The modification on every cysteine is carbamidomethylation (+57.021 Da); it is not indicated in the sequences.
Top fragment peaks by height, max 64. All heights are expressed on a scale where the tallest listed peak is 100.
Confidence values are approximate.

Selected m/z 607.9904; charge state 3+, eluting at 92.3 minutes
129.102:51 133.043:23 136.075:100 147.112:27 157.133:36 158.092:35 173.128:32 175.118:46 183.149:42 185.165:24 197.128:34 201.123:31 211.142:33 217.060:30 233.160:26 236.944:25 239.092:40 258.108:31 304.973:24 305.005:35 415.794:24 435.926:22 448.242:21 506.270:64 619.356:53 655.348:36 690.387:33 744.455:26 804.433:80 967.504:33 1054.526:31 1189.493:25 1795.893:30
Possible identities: {"NALDAAVLSYNAISMLR": "high"}
Chemical formula: C79H132N22O25S | Mass error: +2.1 ppm | Bond coverage: 8 of 16 | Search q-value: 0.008
Peak identities: 136.08: imm. Y, 158.09: a2, 173.13: internal LS-CO, 175.12: y1, 201.12: internal LS, 258.11: internal DAA, 506.27: y4, 619.36: y5, 655.35: b7, 690.39: y6, 804.43: y7, 967.50: y8, 1054.53: y9

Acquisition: The enzyme used for digestion was trypsin. The fragmentation method was HCD, and the measurements were made on Q Exactive HF-X.